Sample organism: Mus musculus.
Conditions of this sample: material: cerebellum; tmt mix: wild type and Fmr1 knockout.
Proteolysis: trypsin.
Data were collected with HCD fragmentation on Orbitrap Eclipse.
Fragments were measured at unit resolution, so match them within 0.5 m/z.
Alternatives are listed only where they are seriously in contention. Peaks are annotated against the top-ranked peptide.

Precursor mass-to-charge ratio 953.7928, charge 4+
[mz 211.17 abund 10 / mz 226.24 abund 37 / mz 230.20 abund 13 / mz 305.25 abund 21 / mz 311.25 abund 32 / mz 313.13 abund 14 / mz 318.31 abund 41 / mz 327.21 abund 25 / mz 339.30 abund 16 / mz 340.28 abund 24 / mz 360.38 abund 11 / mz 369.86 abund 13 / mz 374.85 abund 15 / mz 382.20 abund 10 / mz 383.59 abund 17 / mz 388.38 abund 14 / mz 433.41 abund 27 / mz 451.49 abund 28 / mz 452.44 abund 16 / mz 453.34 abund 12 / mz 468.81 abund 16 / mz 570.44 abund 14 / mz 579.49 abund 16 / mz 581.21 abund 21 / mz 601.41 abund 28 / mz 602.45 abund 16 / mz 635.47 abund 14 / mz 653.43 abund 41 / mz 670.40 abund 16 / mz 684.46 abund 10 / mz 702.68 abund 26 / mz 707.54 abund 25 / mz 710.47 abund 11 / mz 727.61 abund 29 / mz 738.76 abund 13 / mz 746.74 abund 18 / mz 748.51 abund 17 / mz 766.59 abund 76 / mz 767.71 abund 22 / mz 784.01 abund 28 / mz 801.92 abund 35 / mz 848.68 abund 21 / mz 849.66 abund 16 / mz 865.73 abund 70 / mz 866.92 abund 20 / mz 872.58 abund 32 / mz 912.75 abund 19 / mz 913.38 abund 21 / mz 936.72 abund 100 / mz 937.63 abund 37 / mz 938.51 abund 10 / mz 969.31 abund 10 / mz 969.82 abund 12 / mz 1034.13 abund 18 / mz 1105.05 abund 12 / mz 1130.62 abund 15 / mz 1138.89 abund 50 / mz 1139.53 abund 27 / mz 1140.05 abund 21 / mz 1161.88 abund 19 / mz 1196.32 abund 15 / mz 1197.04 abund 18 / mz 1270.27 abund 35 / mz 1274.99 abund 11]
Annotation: 451.49 (y1 +K(+304.21)); 226.24 (y1²⁺); 579.49 (y2 +Q); 707.54 (y3 +Q); 912.75 (y10²⁺); 969.31 (y11²⁺ +L); 1138.89 (y14²⁺ +PLE); 1196.32 (y15²⁺ +D); 653.43 (b3 +(+304.21)-M(+15.99)NS); 766.59 (b4 +I); 936.72 (b6 +VA); 1161.88 (b9 +PAG); 1274.99 (b10 +I); 635.47 (b3-H2O); 748.51 (b4-H2O); 433.41 (y1-H2O or b5²⁺); 848.68 (y9²⁺ or b5-NH3); 767.71 (b4 M+1); 937.63 (b6 M+1)
Proposed peptide: (+304.21)-M(+15.99)NSIVAPAGIFDPLELQELNSLK(+304.21)QQK(+304.21) (confidence 0.99)
Modifications: a TMTpro tag on the N-terminus, oxidation on M1, a TMTpro tag on K23 and a TMTpro tag on K26; Chemical formula: C152[13C]21H286N36[15N]6O50S; Theoretical neutral mass: 3811.1375 Da; Backbone bonds with an ion: 12 of 25; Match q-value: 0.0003; Measured neutral mass: 3811.142 Da; Residues whose order the peaks leave open: M1-S3, V5-A6, P7-G9, P13-E15, Q17-K23